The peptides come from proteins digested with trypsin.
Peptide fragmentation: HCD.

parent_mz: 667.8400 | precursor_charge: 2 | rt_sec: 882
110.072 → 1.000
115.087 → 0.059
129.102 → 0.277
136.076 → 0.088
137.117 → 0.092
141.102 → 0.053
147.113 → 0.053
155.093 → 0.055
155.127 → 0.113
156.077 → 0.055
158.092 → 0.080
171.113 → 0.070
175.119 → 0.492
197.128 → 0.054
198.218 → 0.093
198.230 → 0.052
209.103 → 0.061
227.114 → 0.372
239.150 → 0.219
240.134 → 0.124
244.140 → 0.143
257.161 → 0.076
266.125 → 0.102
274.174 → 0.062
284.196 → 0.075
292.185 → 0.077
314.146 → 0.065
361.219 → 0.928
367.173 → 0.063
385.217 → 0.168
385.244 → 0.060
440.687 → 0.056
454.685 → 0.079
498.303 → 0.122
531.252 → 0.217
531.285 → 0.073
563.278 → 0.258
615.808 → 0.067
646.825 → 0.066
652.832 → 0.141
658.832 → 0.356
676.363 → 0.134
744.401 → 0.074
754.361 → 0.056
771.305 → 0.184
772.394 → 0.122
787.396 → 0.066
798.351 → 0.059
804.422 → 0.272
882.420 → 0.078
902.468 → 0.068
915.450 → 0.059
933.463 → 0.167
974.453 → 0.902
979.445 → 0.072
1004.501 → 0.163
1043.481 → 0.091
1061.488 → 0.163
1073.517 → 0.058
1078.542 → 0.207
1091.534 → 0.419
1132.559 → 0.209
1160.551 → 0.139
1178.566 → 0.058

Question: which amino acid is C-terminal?
Arginine, symbol R.

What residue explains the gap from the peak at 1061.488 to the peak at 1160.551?
The spacing of 99.063 matches valine (V), whose residue mass is 99.068.

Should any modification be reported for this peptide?
No, there is none to report.

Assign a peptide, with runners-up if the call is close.
SRSAEQISDSVR - 0.99

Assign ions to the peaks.
y1-NH3 at 158.09, y1 at 175.12, b2-NH3 at 227.11, b2 at 244.14, y2-NH3 at 257.16, b3-NH3 at 314.15, y3 at 361.22, b5 at 531.25, y5 at 563.28, y11-NH3 2+ at 615.81, precursor-H2O 2+ at 658.83, y6 at 676.36, a7 at 744.40, b7 at 772.39, y7-NH3 at 787.40, y7 at 804.42, y8-H2O at 915.45, y8 at 933.46, b9 at 974.45, y9 at 1004.50, b10-H2O at 1043.48, b10 at 1061.49, y10-H2O at 1073.52, y10 at 1091.53, a11 at 1132.56, b11 at 1160.55

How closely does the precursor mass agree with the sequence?
The m/z should be 667.8366 in theory, so the error is +5.1 ppm.